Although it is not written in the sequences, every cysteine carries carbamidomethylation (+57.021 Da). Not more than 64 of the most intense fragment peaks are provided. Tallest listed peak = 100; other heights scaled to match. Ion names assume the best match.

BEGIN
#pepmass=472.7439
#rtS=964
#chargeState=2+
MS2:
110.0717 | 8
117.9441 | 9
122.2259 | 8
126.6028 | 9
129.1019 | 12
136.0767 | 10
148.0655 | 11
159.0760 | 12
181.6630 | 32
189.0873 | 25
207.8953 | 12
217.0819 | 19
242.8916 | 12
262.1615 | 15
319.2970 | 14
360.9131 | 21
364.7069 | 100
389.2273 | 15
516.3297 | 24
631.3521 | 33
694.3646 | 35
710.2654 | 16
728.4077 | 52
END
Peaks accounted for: y6(2+) (364.71), y6 (728.41), y5 (631.35), a2 (189.09), y4 (516.33), b2 (217.08)
Possible peptides:
  SEPDKVNR | probable
Mods: none
Formula: C38H65N13O15
Calculated mass: 943.4723 Da
Explained intensity: 50%
Protein: ESX-1 secretion system protein EccCb1 (eccCb1, P9WNB1)
Location: 138-145
Taxon: Mycobacterium tuberculosis

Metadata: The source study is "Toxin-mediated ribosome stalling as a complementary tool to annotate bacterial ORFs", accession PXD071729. Taxonomy: Mycobacterium tuberculosis H37Rv. The peptides come from proteins digested with trypsin. Instrument = Orbitrap Eclipse.